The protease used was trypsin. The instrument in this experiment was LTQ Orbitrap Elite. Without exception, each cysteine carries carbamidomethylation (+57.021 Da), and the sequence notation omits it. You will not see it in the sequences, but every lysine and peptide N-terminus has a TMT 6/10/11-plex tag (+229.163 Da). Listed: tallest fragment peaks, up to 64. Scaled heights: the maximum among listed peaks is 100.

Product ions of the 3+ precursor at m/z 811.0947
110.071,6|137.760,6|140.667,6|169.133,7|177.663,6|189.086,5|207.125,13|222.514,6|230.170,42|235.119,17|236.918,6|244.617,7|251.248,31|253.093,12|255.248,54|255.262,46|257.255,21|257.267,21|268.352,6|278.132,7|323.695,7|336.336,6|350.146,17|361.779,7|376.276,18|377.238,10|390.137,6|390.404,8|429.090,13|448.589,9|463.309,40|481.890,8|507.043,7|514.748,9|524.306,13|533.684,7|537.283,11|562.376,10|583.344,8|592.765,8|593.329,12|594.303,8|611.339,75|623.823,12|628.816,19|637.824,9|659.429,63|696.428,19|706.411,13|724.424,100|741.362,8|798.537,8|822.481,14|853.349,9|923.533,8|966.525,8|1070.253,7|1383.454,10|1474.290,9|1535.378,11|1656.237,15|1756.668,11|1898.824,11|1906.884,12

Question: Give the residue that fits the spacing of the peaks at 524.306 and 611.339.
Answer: Gap 87.033: serine (S), residue mass 87.032.

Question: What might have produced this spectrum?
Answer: FFSIPHDGGSAYTYPVSK (confidence 0.99)

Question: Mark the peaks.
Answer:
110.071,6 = immonium H|137.760,6 = n/a|140.667,6 = n/a|169.133,7 = n/a|177.663,6 = n/a|189.086,5 = n/a|207.125,13 = int(PH-CO)|222.514,6 = n/a|230.170,42 = cleaved tag|235.119,17 = int(PH)|236.918,6 = n/a|244.617,7 = n/a|251.248,31 = n/a|253.093,12 = int(HD)|255.248,54 = n/a|255.262,46 = n/a|257.255,21 = n/a|257.267,21 = n/a|268.352,6 = n/a|278.132,7 = n/a|323.695,7 = n/a|336.336,6 = n/a|350.146,17 = int(PHD)|361.779,7 = n/a|376.276,18 = y1|377.238,10 = b1|390.137,6 = n/a|390.404,8 = n/a|429.090,13 = n/a|448.589,9 = n/a|463.309,40 = y2|481.890,8 = n/a|507.043,7 = n/a|514.748,9 = n/a|524.306,13 = b2|533.684,7 = n/a|537.283,11 = b7^2+|562.376,10 = y3|583.344,8 = a3|592.765,8 = n/a|593.329,12 = b3-H2O|594.303,8 = b9^2+|611.339,75 = b3|623.823,12 = n/a|628.816,19 = b10-H2O^2+|637.824,9 = b10^2+|659.429,63 = y4|696.428,19 = a4|706.411,13 = b4-H2O|724.424,100 = b4|741.362,8 = n/a|798.537,8 = n/a|822.481,14 = y5|853.349,9 = n/a|923.533,8 = y6|966.525,8 = n/a|1070.253,7 = n/a|1383.454,10 = n/a|1474.290,9 = n/a|1535.378,11 = n/a|1656.237,15 = n/a|1756.668,11 = n/a|1898.824,11 = n/a|1906.884,12 = n/a

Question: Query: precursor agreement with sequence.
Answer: Computed m/z 811.0948, giving -0.1 ppm error.

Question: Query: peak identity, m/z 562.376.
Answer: That peak, m/z 562.376, is y3: the last 3 residues (VSK), charge 1+.